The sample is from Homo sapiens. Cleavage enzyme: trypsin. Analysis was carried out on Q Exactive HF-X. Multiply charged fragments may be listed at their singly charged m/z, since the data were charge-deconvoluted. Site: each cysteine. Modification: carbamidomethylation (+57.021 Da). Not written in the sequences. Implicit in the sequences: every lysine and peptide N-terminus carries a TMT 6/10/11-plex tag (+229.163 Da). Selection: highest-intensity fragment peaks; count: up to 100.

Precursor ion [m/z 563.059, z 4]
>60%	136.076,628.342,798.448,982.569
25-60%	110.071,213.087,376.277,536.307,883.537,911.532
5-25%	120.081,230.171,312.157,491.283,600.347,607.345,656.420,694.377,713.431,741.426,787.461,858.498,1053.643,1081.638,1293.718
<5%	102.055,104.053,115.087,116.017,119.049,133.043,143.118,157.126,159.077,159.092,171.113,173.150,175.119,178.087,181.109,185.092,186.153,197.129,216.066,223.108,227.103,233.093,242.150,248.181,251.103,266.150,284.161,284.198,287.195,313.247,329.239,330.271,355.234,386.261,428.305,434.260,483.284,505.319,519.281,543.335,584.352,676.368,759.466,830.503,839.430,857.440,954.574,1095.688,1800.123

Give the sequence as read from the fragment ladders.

Precursor m/z 563.059 at 4+ works out to 2248.207 Da neutral mass.

Beginning at water plus a proton (19.018), read the y ions from the C-terminus:
y1 376.277: +357.259 = K(+229.16)
y2 536.307: +160.030 = C(+57.02)
y3 607.345: +71.038 = A
y4 694.377: +87.032 = S
y5 857.440: +163.063 = Y
How far from the last y ion to MH+? 1391.77 = a gap that this step does not resolve

b series from the N-terminal end, starting value H+ (1.007):
b1 287.195: +286.188 = G with the terminal +229.16
b2 434.260: +147.065 = F
b3 491.283: +57.023 = G
b4 628.342: +137.059 = H
b5 741.426: +113.084 = L/I
b6 798.448: +57.022 = G
b7 911.532: +113.084 = L/I
b8 982.569: +71.037 = A
b9 1081.638: +99.069 = V
b11 1293.718: +212.080 = a gap that could be D + P

b 1293.718 plus y 857.440 differs from the neutral mass plus two protons by 99.06 = V

Sequence with mass gaps: GFGHLGLAV[212.080 Da]VYSACK. L is written for L/I.

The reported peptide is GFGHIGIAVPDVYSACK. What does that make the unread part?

212.080 = PD (calculated 212.080)
The peptide's calculated mass is 2248.208 Da.

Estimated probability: 0.99
Peak annotations:
  376.277 y1
  536.307 y2
  607.345 y3
  694.377 y4
  857.440 y5
  287.195 b1
  434.260 b2
  491.283 b3
  628.342 b4
  741.426 b5
  798.448 b6
  911.532 b7
  982.569 b8
  1081.638 b9
  1293.718 b11
  519.281 y2-NH3
  676.368 y4-H2O
  839.430 y5-H2O
  600.347 a4
  713.431 a5
  883.537 a7
  954.574 a8
  1053.643 a9
  143.118 internal IG-CO
  159.077 internal SA
  171.113 internal IG
  185.092 internal PD-CO
  197.129 internal VP
  213.087 internal PD
  223.108 internal YS-CO
  233.093 internal YS-H2O
  242.150 internal GIA
  251.103 internal YS
  284.198 internal IGI
  312.157 internal VPD
  355.234 internal IGIA
  110.071 imm(H)
  120.081 imm(F)
  133.043 imm(C(cam))
  136.076 imm(Y)
  230.171 intact tag